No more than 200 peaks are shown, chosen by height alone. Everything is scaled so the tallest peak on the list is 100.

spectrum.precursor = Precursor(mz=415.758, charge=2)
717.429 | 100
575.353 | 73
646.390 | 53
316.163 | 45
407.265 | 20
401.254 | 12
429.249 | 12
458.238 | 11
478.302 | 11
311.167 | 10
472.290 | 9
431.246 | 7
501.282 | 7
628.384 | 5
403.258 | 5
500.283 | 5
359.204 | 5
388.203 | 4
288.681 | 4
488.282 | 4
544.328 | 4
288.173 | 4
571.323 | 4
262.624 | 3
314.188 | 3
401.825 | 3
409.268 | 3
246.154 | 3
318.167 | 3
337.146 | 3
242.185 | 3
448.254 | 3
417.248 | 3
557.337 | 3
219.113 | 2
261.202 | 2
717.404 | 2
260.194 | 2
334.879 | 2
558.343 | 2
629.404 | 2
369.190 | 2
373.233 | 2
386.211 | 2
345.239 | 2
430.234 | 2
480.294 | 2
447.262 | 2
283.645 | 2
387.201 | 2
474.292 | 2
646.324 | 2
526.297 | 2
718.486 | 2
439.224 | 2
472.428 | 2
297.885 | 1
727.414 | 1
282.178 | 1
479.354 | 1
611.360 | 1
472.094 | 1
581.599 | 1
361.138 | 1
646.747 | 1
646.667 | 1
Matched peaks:
y2 260.194
y3 407.265
y4 478.302
y5 575.353
y6 646.390
y7 717.429
b6 571.323
y2-H2O 242.185
internal-AF 219.113
internal-PAF 316.163
internal-APAF 387.201
internal-PAFL 429.249
Interpretation: IAAPAFLK
How sure: firm
Close rivals: nothing close
Modifications: none
Theoretical neutral mass: 829.5062 Da
Matched intensity: 65%
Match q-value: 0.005
Protein match: ATP-dependent transporter SufC (sufC, A0A0H3C8K7)
Position in protein: 115-122
Protein's organism: Caulobacter vibrioides
Measured neutral mass: 829.501 Da
Specificity: one end was not made by the enzyme
Order not shown by the fragments: L7-K8

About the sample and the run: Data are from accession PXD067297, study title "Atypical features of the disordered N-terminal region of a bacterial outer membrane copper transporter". Sampled organism(s): Caulobacter vibrioides NA1000. Caulobacter vibrioides strains with mutated or truncated PcoB (outer membrane copper transporter) and PcoA were compared by proteomics of periplasmic/outer membrane fractions. The study asks how the PcoB N-terminal domain affects PcoA and PcoB abundance and stability. The sample: strain: NA1000; medium: PYE. Proteins were cut into peptides with trypsin. Analysis was carried out on timsTOF Pro.